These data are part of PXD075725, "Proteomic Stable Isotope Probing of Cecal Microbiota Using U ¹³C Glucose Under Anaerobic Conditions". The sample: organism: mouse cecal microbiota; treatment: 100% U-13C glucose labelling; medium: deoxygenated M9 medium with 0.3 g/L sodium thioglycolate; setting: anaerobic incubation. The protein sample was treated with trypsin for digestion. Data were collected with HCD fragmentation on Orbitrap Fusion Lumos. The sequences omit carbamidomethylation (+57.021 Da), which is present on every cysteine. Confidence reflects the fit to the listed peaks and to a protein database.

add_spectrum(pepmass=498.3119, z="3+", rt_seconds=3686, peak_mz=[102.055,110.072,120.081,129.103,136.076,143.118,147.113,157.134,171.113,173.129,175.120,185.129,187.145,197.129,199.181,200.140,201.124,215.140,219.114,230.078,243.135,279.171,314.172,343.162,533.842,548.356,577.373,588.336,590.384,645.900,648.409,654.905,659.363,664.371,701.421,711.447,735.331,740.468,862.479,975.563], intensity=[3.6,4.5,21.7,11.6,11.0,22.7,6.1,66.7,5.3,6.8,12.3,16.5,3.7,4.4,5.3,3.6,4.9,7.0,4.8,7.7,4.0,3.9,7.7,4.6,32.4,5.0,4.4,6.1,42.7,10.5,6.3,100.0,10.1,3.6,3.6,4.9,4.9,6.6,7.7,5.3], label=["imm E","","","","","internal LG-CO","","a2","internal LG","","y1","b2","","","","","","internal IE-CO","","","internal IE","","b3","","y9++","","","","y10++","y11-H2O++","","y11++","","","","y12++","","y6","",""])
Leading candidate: AIELGIRPILLER 0.99
Mods: none
Molecular formula: C68H121N19O18
Monoisotopic mass: 1491.9137 Da
Cleavages seen: 6 of 12
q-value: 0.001
Observed mass: 1491.914 Da
Order not fixed by the main ion series: G5-R7, P8-E12